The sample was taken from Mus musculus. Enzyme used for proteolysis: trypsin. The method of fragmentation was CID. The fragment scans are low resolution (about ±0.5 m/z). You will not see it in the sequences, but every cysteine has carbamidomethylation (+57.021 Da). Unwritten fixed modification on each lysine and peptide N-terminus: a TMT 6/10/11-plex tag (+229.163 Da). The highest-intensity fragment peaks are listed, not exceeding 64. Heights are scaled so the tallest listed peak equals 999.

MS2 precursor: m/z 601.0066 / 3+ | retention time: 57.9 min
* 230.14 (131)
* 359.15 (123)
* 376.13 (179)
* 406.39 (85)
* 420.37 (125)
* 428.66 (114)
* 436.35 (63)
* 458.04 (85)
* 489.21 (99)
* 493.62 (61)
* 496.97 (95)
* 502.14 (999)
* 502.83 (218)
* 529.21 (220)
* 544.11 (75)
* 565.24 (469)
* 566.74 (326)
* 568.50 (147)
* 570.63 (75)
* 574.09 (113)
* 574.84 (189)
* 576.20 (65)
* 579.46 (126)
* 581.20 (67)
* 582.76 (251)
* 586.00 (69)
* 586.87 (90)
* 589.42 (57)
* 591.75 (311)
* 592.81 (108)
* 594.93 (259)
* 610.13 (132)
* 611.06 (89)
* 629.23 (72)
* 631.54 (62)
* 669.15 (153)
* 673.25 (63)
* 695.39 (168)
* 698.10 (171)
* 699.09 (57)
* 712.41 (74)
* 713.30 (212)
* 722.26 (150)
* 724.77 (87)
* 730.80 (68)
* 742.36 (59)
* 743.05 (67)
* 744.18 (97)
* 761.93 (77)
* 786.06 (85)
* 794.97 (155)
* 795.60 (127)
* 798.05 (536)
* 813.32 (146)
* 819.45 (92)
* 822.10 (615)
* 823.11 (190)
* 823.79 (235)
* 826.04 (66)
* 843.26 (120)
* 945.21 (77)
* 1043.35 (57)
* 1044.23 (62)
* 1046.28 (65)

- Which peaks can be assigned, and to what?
  359.15 (y1-NH3); 376.13 (y1); 428.66 (y5^2+); 502.14 (y6^2+); 566.74 (y7^2+); 594.93 (p-H2O^3+); 629.23 (y3-NH3); 631.54 (y8^2+); 669.15 (b3); 713.30 (b9^2+ or y9^2+); 742.36 (y4-NH3); 798.05 (b4); 945.21 (b5)

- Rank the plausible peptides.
  FYEEFPINRK
Reliability: fairly confident, 95%

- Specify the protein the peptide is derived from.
  N-acetylgalactosamine-6-sulfatase (Galns, Q571E4), residues 187 to 196.

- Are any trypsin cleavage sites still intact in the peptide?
  Missed after R9; count 1.

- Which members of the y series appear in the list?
  y1, y5, y6, y7 and y8.

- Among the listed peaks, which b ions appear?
  b3, b4 and b5.